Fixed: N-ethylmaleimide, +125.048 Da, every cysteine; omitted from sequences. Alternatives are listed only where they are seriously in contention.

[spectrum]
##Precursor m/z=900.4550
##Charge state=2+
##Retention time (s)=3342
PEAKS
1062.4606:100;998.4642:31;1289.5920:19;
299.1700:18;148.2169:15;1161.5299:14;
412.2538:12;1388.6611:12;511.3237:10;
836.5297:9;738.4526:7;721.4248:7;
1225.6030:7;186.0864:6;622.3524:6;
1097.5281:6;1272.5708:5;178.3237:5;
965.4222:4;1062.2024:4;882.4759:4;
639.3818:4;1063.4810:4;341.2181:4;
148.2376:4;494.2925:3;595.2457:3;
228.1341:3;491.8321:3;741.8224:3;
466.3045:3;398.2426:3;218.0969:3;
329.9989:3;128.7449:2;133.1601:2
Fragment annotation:
y9	965.4222
y10 +P	1062.4606
y11 +V	1161.5299
y12 +Q	1289.5920
y13 +V	1388.6611
b2 +AN	186.0864
b3 +L	299.1700
b4 +L	412.2538
b5 +V	511.3237
b6 +Q	639.3818
b7 +V	738.4526
y10-CH4SO	998.4642
y11-CH4SO	1097.5281
y12-NH3	1272.5708
b5-NH3	494.2925
b6-NH3	622.3524
b7-NH3	721.4248
NL internal	228.1341
NLL internal	341.2181
Proposed peptides:
#1 ANLLVQVPGGQNATM[Oxidation]DR - strong
Cleavages seen: 7 of 16; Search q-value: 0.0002; Order not fixed by the main ion series: A1-N2, G9-R17

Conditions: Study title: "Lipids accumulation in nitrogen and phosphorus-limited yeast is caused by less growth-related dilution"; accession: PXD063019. The study's record names Yarrowia lipolytica and Rhodotorula toruloides. Sample details: strain: IFO0880; material: cells; method: label-free data-dependent acquisition, Orbitrap Fusion Lumos. The proteins underwent trypsin digestion. The fragments were produced by HCD.